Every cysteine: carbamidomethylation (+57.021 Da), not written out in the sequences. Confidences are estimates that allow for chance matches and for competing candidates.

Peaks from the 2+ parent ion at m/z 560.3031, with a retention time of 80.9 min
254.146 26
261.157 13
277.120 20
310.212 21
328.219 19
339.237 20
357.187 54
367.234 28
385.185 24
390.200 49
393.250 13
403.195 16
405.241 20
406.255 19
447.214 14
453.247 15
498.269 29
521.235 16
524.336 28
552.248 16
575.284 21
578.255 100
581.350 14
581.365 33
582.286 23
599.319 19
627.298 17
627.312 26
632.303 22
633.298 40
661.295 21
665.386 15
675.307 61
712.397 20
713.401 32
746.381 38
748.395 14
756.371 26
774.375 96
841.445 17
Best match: IFEMGPVLTL
Assignment confidence: weak
Competing matches: IFEMGPVITL [weak]
Mass alone cannot separate the I and L versions.
Precursor neutral mass: 1118.592 Da
Peak identities, assuming the first: int. GPV 254.146, b2 261.157, y3-H2O 328.219, int. MGPV 385.185, b3 390.200, b4 521.235, y5-H2O 524.336, b5 578.255, y6-H2O 581.365, b6 675.307, y7-H2O 712.397, a7 746.381, b7-H2O 756.371, b7 774.375, y8-H2O 841.445

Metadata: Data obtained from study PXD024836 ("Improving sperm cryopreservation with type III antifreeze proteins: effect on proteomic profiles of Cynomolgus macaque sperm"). Conditions of this sample: organism: Macaca fascicularis; material: sperm. The peptides come from proteins digested with trypsin. Measurements were performed with timsTOF Pro as the instrument.